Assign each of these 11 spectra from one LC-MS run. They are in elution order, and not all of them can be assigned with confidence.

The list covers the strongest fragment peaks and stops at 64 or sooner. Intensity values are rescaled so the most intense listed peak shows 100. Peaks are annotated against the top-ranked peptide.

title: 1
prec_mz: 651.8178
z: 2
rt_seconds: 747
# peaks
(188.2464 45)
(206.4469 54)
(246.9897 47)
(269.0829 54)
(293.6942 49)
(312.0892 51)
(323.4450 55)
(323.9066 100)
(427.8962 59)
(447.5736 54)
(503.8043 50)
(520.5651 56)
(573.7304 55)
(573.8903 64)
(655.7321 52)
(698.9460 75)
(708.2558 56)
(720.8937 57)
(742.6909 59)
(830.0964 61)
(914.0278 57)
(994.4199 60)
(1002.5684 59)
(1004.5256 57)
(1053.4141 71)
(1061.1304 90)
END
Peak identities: none
Shortlist: unidentified

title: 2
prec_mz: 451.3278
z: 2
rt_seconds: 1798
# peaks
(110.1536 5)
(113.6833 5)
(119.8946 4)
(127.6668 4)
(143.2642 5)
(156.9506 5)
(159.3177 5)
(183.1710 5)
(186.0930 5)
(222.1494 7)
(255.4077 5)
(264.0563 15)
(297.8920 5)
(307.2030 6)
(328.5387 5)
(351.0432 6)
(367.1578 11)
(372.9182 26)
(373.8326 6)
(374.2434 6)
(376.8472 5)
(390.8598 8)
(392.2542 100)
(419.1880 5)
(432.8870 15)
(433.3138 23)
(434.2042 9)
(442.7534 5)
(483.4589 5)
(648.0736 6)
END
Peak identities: none
Shortlist: no confident match

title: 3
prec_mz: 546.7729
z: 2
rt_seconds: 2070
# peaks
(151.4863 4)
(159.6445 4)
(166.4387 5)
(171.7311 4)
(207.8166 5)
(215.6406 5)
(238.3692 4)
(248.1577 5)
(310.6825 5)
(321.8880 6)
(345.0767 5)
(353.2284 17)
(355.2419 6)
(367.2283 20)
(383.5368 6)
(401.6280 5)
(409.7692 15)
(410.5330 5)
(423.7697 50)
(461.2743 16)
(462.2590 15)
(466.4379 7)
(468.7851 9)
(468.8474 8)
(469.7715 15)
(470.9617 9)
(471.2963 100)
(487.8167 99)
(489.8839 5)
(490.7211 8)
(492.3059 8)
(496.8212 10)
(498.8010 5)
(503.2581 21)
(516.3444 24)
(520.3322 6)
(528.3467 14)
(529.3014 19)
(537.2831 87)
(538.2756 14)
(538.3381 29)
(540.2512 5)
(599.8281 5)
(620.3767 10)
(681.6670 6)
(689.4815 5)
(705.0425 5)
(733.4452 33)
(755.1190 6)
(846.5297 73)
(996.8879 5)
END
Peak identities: none
Shortlist: unknown

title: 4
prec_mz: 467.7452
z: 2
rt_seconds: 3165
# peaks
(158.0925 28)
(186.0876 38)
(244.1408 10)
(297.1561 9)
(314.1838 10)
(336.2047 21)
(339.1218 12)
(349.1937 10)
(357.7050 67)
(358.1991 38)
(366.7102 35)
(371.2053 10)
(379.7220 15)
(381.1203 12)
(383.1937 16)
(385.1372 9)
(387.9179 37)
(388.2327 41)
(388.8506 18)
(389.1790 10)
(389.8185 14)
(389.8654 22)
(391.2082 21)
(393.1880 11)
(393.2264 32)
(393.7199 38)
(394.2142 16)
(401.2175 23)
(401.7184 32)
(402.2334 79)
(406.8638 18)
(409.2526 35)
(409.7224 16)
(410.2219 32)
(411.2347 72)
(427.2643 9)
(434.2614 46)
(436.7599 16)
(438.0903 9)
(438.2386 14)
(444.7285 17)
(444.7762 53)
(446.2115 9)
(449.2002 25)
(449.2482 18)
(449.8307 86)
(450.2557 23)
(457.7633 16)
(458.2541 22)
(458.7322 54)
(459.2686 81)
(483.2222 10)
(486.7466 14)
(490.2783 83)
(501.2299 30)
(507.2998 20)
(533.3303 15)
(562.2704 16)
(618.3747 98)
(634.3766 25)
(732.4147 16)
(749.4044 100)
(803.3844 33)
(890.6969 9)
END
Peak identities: a2 at 158.0925; b2 at 186.0876; b4-NH3 at 385.1372; y8-H2O++ at 401.7184; int VSSK at 402.2334; y4 at 434.2614; b5-H2O at 483.2222; b5 at 501.2299; y5 at 533.3303; y6 at 634.3766; y7 at 749.4044; b8 at 803.3844
Shortlist:
* NADTVSSKL	0.95

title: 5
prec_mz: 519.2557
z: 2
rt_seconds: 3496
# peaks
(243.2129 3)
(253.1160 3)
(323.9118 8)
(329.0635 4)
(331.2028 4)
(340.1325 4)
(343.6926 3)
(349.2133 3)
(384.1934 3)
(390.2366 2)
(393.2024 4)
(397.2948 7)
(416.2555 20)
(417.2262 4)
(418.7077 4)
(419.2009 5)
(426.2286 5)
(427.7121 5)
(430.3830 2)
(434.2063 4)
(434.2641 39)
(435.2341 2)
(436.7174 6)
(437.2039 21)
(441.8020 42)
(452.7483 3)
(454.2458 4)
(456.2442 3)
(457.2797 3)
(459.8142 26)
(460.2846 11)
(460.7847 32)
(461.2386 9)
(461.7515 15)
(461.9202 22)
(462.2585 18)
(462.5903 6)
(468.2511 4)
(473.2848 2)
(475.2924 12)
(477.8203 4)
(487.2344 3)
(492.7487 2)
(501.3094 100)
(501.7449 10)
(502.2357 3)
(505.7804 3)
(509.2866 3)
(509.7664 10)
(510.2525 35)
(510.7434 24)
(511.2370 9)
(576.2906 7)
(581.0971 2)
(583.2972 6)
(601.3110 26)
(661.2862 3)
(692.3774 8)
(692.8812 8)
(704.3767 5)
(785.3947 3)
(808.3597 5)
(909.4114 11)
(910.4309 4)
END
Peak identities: y2 at 253.1160; b7-H2O++ at 384.1934; b7++ at 393.2024; b8-H2O++ at 427.7121; b8++ at 436.7174; y4 at 437.2039; precursor-H2O++ at 510.2525; precursor-NH3++ at 510.7434; b5-H2O at 583.2972; b5 at 601.3110; b7 at 785.3947; y7 at 808.3597; y8 at 909.4114
Shortlist:
* KTFSHPSSF	0.99

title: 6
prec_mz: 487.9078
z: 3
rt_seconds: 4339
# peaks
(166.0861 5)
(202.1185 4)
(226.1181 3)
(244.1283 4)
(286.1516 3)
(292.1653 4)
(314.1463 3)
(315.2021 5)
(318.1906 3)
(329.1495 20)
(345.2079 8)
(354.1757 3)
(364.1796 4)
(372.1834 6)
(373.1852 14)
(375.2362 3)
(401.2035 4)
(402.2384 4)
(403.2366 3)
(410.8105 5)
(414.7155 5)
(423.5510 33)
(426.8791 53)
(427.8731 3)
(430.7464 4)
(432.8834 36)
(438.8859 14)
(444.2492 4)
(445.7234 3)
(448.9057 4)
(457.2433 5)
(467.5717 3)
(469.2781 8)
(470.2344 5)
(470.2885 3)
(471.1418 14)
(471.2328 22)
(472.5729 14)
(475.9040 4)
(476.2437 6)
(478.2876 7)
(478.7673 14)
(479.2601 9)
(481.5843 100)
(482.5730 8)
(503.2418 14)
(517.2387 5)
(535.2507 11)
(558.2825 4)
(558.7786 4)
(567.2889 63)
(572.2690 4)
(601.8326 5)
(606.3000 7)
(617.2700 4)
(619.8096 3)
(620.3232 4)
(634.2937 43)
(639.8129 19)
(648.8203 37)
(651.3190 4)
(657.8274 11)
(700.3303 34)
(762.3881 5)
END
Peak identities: y1 at 166.0861; y2 at 329.1495; y6++ at 372.1834; y10+++ at 438.8859; y3 at 457.2433; b8++ at 503.2418; b9-H2O++ at 558.2825; b9-NH3++ at 558.7786; b9++ at 567.2889; b10-H2O++ at 639.8129; b10++ at 648.8203; y10++ at 657.8274
Shortlist:
* FHRFMQSAKYF	0.75
* something else	0.25

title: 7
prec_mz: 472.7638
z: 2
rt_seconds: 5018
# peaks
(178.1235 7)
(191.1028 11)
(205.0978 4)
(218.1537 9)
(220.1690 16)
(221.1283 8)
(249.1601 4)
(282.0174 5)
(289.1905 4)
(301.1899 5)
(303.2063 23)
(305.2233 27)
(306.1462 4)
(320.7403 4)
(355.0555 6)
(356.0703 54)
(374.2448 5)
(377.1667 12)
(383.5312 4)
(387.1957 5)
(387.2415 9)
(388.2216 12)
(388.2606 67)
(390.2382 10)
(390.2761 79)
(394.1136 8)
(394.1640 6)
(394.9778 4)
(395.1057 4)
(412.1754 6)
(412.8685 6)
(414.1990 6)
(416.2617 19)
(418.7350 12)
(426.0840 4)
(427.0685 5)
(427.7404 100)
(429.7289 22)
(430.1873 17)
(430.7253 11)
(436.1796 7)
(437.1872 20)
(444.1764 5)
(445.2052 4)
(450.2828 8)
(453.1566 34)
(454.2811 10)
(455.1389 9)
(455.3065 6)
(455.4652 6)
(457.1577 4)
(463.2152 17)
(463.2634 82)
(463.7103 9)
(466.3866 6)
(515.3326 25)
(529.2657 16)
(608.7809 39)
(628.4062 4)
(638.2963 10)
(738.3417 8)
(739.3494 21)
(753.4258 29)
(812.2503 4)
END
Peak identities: none
Shortlist: no peptide assigned

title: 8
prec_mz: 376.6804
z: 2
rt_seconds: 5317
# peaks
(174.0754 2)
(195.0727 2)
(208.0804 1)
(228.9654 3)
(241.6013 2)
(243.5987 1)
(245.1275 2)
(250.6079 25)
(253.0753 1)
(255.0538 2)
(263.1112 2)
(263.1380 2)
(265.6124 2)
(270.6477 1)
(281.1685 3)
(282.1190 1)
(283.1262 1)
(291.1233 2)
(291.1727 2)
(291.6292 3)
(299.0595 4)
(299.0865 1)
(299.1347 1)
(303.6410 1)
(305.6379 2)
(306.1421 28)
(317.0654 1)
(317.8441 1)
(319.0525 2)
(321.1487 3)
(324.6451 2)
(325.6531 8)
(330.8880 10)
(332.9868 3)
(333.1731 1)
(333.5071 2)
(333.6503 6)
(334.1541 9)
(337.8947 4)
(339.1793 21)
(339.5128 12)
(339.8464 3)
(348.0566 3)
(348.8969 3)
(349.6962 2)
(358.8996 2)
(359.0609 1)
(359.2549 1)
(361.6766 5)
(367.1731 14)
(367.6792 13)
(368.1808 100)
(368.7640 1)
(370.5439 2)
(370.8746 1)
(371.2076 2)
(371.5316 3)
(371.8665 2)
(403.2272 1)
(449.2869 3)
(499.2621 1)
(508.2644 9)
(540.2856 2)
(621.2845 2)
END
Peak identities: none
Shortlist: not identified

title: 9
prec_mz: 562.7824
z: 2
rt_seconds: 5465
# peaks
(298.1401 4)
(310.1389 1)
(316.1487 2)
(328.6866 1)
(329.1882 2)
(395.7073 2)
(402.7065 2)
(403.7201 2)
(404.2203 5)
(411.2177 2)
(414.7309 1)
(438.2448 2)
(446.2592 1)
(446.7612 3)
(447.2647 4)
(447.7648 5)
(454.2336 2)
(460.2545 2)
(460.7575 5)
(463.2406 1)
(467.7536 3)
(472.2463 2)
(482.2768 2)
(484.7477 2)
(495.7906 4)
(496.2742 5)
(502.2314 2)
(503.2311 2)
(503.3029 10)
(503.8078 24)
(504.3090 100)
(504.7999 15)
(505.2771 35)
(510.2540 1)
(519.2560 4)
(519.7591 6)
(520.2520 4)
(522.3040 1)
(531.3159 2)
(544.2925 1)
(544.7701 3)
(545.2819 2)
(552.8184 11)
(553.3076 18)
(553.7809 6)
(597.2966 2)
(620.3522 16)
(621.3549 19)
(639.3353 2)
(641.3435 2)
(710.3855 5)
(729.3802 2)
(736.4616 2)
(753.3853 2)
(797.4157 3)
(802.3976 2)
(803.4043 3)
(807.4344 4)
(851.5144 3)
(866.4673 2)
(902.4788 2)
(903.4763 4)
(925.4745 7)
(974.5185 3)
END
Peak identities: y2 at 310.1389; b8-H2O++ at 463.2406; b8++ at 472.2463; y4 at 510.2540; precursor-H2O++ at 553.7809; b5-H2O at 597.2966; b6-H2O at 710.3855; y6 at 753.3853; b7-H2O at 797.4157; y7 at 866.4673; b8-H2O at 925.4745
Shortlist:
* EELSRLSQY	0.90

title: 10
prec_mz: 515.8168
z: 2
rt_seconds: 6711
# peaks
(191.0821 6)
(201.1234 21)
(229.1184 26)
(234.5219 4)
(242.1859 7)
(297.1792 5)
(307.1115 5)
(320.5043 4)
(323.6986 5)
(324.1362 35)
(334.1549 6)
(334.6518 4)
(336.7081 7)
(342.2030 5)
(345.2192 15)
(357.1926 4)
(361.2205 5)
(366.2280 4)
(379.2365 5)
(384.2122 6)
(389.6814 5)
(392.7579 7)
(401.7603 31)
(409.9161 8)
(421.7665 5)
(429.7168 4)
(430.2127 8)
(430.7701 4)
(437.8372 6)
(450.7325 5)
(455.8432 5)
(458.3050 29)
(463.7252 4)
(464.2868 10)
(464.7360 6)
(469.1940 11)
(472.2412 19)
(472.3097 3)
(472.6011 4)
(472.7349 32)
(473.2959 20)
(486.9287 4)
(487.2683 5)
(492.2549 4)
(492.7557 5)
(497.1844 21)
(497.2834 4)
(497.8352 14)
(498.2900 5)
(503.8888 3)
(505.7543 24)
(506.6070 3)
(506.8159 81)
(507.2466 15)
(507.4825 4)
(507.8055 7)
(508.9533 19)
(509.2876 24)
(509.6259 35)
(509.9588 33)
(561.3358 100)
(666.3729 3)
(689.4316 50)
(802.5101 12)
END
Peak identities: a2 at 201.1234; b2 at 229.1184; int LK at 242.1859; y6-NH3++ at 336.7081; b3 at 342.2030; y6++ at 345.2192; y3 at 361.2205; y7-H2O++ at 392.7579; y7++ at 401.7603; y8++ at 458.3050; precursor-H2O++ at 506.8159; y5 at 561.3358; y6 at 689.4316; y7 at 802.5101
Shortlist:
* DLLKSIVSR	0.95

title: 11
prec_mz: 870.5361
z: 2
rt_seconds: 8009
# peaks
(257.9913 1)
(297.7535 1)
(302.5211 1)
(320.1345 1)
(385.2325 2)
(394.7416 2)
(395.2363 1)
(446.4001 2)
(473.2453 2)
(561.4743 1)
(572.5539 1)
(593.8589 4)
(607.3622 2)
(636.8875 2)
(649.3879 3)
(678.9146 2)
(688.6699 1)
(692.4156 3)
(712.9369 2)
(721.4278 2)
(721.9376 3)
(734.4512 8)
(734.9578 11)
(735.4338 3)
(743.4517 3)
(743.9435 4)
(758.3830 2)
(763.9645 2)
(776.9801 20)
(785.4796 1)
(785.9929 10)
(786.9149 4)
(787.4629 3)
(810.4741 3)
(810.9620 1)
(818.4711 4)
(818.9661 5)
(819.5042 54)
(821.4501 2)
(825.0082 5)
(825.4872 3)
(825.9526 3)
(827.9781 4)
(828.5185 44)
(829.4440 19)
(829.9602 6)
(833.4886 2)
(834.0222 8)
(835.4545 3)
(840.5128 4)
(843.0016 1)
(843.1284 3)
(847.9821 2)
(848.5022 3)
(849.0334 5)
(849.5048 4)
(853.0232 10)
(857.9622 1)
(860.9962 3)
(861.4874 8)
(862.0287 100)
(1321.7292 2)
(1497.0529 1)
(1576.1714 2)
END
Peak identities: none
Shortlist: unassigned

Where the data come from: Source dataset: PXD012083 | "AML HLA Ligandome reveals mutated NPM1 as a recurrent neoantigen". Species: Homo sapiens. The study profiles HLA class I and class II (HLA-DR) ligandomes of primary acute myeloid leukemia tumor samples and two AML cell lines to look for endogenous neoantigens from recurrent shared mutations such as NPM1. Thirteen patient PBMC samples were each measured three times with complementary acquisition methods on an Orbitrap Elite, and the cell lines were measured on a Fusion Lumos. Sample details: material: peripheral blood mononuclear cells; clinical group: acute myeloid leukemia; extract: HLA-bound peptides (immunoprecipitation). No protease was added before measurement. Precursors were fragmented using CID.